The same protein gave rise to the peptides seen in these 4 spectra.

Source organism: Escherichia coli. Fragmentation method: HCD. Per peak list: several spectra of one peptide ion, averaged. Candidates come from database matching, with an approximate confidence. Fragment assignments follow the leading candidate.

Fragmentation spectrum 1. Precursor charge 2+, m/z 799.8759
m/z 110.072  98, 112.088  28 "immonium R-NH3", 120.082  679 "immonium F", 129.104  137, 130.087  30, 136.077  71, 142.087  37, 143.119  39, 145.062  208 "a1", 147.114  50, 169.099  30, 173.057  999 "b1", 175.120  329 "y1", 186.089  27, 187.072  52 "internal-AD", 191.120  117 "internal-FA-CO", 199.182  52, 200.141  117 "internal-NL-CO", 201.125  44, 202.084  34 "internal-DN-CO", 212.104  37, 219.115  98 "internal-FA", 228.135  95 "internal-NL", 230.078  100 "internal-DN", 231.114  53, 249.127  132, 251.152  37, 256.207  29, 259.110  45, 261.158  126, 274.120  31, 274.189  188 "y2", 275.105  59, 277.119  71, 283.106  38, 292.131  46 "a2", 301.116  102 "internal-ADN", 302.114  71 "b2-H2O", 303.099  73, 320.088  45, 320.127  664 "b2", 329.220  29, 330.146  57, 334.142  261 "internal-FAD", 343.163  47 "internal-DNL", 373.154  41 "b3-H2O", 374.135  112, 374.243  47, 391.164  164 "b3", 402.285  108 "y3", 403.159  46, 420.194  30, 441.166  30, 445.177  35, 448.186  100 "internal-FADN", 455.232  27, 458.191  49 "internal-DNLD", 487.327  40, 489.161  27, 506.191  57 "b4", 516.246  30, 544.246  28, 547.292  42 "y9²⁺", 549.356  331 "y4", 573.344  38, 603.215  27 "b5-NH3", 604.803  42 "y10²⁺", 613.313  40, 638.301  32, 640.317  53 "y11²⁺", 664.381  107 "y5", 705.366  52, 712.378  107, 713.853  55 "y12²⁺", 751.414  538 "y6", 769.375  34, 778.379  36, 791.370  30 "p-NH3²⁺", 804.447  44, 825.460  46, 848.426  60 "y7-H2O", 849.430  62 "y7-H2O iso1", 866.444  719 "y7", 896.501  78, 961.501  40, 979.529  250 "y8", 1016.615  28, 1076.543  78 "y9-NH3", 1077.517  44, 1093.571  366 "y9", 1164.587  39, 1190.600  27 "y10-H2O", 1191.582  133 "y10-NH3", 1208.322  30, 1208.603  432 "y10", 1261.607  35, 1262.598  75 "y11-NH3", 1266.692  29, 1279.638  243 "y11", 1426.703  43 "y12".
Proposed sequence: [Carbamyl]-EFADNLDSDFKVR
Confidence in the match: very high
Next best: none found

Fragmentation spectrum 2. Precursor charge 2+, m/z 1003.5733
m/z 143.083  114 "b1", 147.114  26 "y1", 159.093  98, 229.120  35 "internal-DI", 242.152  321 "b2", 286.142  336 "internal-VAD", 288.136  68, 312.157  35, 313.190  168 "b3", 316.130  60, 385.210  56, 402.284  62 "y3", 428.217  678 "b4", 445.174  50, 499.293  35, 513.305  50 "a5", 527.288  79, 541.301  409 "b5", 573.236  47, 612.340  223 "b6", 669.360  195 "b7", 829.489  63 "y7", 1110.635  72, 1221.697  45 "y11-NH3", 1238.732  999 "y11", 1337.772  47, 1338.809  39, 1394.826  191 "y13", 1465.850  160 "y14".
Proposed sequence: [Carbamyl]-VVADIAGVPAQINIAEVRK
Confidence in the match: very high
Next best: none found

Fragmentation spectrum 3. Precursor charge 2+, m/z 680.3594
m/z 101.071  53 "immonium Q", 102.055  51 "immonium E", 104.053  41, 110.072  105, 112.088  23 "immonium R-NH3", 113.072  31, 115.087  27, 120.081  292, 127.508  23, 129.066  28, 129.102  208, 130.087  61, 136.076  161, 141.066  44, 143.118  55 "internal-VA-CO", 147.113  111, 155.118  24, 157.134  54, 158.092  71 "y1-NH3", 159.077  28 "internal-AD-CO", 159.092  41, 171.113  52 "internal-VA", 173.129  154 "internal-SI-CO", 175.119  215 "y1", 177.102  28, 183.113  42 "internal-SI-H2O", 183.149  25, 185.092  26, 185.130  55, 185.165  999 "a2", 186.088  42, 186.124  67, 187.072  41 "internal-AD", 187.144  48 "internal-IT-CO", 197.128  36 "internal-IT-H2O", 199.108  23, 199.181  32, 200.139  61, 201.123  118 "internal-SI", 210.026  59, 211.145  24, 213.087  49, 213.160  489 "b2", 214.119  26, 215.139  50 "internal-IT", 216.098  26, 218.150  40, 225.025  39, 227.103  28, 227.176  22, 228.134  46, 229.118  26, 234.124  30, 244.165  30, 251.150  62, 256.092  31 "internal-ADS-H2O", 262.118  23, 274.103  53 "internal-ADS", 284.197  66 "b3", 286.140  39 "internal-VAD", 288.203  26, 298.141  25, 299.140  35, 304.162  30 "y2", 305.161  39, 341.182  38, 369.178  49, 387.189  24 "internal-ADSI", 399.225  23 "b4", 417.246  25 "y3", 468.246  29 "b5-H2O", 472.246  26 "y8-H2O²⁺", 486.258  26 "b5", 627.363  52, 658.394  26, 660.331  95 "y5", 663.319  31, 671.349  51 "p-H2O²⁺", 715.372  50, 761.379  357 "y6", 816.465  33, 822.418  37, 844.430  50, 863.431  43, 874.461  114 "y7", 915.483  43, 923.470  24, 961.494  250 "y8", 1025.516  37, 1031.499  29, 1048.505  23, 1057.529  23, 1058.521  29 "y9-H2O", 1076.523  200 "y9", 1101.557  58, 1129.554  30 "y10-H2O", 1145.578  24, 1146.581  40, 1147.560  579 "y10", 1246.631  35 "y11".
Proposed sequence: LVADSITS[Formyl]QLER
Confidence in the match: very high
Next best: none found

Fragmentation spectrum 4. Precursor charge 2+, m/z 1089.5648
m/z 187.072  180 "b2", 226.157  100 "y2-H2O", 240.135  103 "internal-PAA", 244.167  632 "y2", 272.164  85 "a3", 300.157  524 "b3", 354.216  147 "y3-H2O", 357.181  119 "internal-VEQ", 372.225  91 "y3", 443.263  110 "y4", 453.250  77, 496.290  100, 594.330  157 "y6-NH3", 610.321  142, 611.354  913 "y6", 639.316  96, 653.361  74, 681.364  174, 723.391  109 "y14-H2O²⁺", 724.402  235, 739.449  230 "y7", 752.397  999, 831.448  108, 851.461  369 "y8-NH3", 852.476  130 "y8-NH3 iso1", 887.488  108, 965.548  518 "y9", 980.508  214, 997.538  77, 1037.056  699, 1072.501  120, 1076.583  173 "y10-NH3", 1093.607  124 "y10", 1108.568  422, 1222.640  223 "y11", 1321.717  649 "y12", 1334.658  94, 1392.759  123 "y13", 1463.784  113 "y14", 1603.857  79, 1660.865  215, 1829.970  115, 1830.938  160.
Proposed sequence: GEILGGM[Carbamidomethyl]AAVEQPEKPAAQPK
Confidence in the match: very high
Next best: none found

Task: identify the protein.
Small ribosomal subunit protein uS3 (rpsC, P0A7V3).

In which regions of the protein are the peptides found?
EFADNLDSDFKVR (28-40), VVADIAGVPAQINIAEVRK (90-108), LVADSITSQLER (115-126), GEILGGMAAVEQPEKPAAQPK (205-225).

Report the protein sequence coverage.
Sequence coverage: 65/233 residues, 28%.